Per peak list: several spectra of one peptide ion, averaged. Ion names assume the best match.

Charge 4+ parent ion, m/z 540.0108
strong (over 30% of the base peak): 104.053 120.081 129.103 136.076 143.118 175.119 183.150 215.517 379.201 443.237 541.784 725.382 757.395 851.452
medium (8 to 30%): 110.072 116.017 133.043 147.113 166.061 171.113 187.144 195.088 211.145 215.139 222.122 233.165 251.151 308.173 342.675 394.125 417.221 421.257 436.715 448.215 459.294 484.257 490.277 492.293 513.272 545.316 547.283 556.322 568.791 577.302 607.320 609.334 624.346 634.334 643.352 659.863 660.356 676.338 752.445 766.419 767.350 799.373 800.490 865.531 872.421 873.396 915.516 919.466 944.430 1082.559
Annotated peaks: y_1 +R at 175.119 | y_4 +NGA at 417.221 | y_5 +K at 545.316 | y_7 +PD at 757.395 | y_7(2+) at 379.201 | y_8 +D at 872.421 | y_8(2+) at 436.715 | y_10 +PL at 1082.559 | y_10(2+) at 541.784 | b_8 at 873.396 | b_9 +A at 944.430 | y_9-H2O(2+) at 484.257 | a_2 at 233.165 | int(IGH) at 308.173 | immonium M at 104.053 | immonium H at 110.072 | immonium F at 120.081
Assignment: FIGHTMADAMPLDPDKNGAR, 0.90
Modified residues: none | Elemental formula: C92H145N27O29S2 | Calculated monoisotopic mass: 2156.0143 Da | Explained intensity: 37% | Bonds covered: 8 of 19 | Stretches of unproven order: F1-D8, P11-L12, P14-D15, N17-A19

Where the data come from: Taxon: Escherichia coli. Frag. method: HCD.